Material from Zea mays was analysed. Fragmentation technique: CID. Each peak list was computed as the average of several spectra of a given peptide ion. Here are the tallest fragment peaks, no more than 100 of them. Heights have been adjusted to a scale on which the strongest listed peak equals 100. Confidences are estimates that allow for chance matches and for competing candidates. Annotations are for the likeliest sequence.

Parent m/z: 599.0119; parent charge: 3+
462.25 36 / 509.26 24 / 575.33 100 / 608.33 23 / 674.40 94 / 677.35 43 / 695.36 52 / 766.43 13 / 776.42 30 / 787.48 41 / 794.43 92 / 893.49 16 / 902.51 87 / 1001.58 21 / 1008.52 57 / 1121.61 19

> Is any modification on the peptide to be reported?
Yes, it carries deamidation on N14.

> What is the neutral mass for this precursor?
It is 1794.014 Da, since (m/z − 1.00728) × 3 gives that value.

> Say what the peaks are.
462.25: y4 | 575.33: y5 | 674.40: y6 | 787.48: y7 | 902.51: y8 | 1001.58: y9 | 509.26: b5 | 608.33: b6 | 695.36: b7 | 794.43: b8 | 893.49: b9 | 1008.52: b10 | 1121.61: b11 | 677.35: b7-18 | 776.42: b8-18 | 766.43: a8

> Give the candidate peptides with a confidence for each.
VPTPNVSVVDLVIN[+0.9840]TVK (confident, 99%)

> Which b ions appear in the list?
b5, b6, b7, b8, b9, b10 and b11.

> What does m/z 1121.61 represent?
m/z 1121.61 = b11; the first 11 residues (VPTPNVSVVDL), charge 1+.

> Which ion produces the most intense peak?
The peak at m/z 575.33 comes from y5, that is, the last 5 residues (INTVK), charge 1+.

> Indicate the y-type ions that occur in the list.
y4, y5, y6, y7, y8 and y9.